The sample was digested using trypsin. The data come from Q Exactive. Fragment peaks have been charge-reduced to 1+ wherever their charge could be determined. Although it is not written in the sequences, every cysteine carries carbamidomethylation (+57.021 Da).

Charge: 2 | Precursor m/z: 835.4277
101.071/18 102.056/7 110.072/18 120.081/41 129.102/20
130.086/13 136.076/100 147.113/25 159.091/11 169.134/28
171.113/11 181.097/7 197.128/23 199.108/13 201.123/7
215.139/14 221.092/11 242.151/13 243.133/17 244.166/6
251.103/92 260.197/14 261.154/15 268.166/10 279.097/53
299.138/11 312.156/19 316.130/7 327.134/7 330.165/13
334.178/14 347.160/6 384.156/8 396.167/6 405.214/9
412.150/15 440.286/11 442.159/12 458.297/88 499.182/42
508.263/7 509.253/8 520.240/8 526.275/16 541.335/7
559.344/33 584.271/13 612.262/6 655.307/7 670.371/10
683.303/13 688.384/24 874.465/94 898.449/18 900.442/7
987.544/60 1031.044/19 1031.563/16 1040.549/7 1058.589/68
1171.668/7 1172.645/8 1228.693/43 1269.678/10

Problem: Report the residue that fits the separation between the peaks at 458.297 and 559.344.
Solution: A residue mass of 101.048, that of threonine (T), matches the observed gap of 101.047.

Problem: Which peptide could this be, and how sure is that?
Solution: {"DYYGLAIWETPTIK": "almost certain"}

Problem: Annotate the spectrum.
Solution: 136.08 Y immonium; 874.47 y7; 251.10 a2; 458.30 y4; 1058.59 y9; 987.54 y8; 279.10 b2; 1228.69 y11; 499.18 b4; 559.34 y5; 147.11 y1; 688.38 y6; 197.13 internal TI-H2O; 129.10 y1-H2O; 334.18 internal YGL; 215.14 internal TI; 260.20 y2; 242.15 internal GLA; 683.30 b6; 130.09 y1-NH3; 584.27 a5; 199.11 internal TP; 442.16 b3; 440.29 y4-H2O; 221.09 internal YG; 171.11 internal GL; 299.14 internal YY-CO; 159.09 W immonium; 670.37 y6-H2O; 405.21 internal YGLA; 384.16 internal YYG; 181.10 internal TP-H2O; 327.13 internal YY; 102.06 E immonium; 541.34 y5-H2O; 316.13 internal WE; 1171.67 y10; 655.31 a6; 612.26 b5

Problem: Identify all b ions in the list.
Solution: b2, b3, b4, b5 and b6.